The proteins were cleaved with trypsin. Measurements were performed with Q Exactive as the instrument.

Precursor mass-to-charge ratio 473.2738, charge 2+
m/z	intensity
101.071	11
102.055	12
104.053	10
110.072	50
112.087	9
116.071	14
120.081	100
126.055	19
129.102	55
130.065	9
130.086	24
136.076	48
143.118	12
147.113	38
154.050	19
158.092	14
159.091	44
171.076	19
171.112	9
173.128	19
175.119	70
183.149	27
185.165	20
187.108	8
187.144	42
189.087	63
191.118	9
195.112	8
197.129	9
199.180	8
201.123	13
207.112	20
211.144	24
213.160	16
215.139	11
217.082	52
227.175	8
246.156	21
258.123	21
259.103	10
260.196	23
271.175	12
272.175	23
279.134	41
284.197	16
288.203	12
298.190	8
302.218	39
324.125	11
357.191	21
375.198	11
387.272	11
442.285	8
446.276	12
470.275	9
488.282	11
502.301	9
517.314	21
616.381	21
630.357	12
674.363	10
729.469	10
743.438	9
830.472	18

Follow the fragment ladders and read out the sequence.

Precursor (2+) at m/z 473.2738: neutral mass 944.533 Da.

The y series is read from the C-terminus and starts from water plus a proton (19.018):
y1 147.113: +128.095 = K
y2 260.196: +113.083 = L/I
y3 446.276: +186.080 = W
y4 517.314: +71.038 = A
y5 616.381: +99.067 = V
y6 729.469: +113.088 = L/I
The last y ion falls 216.07 short of MH+, which corresponds to a gap that may be D + T, or E + S (this step gives no order)

From these steps alone: [216.07]LVAWLK. L is written for L/I.

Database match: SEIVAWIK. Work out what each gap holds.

The gap of 216.07 is SE, calculated 216.075.
Peptide mass: 944.533 Da (calculated).

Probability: 0.99
Peak identities:
mz,ion
147.113,y1
260.196,y2
446.276,y3
517.314,y4
616.381,y5
729.469,y6
217.082,b2
129.102,y1-H2O
130.086,y1-NH3
189.087,a2
284.197,int IVA
357.191,int VAW
470.275,int IVAW
102.055,imm E
159.091,imm W